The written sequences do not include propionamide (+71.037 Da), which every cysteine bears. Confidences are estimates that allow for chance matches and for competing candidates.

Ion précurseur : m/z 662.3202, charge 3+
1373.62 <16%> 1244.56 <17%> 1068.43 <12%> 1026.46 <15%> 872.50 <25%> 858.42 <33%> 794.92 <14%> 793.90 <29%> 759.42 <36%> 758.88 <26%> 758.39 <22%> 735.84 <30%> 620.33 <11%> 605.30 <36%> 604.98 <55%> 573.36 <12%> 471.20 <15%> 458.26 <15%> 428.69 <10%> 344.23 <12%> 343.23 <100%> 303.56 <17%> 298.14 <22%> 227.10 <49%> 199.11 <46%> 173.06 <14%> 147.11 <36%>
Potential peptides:
1) GDPEAFEETHLTSLDPVK	0.99
Formula: C87H133N21O32
Error: -1.9 ppm
Matched intensity: 64%
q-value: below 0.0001
Organism: Bos taurus
Neutral mass: 1983.939 Da
Fragment ions: 147.11 -> y1 | 173.06 -> b2 | 199.11 -> PE-CO internal | 227.10 -> PE internal | 298.14 -> PEA internal | 343.23 -> y3 | 458.26 -> y4 | 620.33 -> y11++ | 758.39 -> y13++ | 758.88 -> y13++ 13C | 759.42 -> y7 | 793.90 -> y14++ | 858.42 -> y15++ | 872.50 -> y8

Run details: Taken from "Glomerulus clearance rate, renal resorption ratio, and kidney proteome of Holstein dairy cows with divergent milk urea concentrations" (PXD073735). Species: Bos taurus. Conditions of this sample: strain: German Holstein; material: kidney cortex and medulla; medium: total mixed ration, 15% crude protein. Protease for the digest: trypsin. Spectrometer: Q Exactive HF.